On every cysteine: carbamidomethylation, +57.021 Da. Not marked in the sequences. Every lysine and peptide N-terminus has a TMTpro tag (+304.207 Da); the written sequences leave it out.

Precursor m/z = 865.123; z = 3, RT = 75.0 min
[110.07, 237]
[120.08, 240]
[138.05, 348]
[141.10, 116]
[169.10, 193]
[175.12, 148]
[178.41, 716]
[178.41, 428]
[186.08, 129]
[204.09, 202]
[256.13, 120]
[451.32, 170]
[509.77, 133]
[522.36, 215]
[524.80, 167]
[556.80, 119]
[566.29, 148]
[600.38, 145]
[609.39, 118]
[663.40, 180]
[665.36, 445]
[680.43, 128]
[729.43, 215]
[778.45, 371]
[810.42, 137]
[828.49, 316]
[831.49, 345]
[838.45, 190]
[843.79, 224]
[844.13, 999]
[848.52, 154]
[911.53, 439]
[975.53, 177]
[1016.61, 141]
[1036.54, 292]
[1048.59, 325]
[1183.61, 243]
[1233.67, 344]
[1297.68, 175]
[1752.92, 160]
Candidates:
* CTVIGGSGFLGQHM[Oxidation]VEQLLAR (high, 99%)
Modified residues: oxidation on M14; Molecular formula: C106[13C]7H186N30[15N]2O33S2; Calculated mass: 2592.3477 Da; Share of listed intensity explained: 47%; Backbone bonds with an ion: 12 of 20; Protein's organism: Homo sapiens; Order taken from the database: C1-T2, G5-G8, G11-Q12, Q17-A20
Labelled peaks: 175.12 -> y1; 600.38 -> y5; 729.43 -> y6; 828.49 -> y7; 975.53 -> y8; 556.80 -> y9^2; 1297.68 -> y11; 566.29 -> b2; 665.36 -> b3; 778.45 -> b4; 1036.54 -> b8; 1183.61 -> b9; 911.53 -> y8-CH4SO; 1048.59 -> y9-CH4SO; 524.80 -> y9-CH4SO^2; 1233.67 -> y11-CH4SO; 843.79 -> p-CH4SO^3; 110.07 -> H immonium; 120.08 -> F immonium

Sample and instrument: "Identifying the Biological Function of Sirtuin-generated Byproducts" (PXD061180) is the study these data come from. The biological source of the sample is Homo sapiens. Recorded for this sample: strain: HCT116; material: cell lysate; extract: soluble fraction after 48-58 °C heat gradient; multiplexed treatments: water control, O-acetyl-ADP-ribose, ADP-ribose, nicotinamide, NAD, AMP (1 mM each). Cleaved with trypsin. MS2 spectra: HCD, acquired on Orbitrap Fusion Lumos.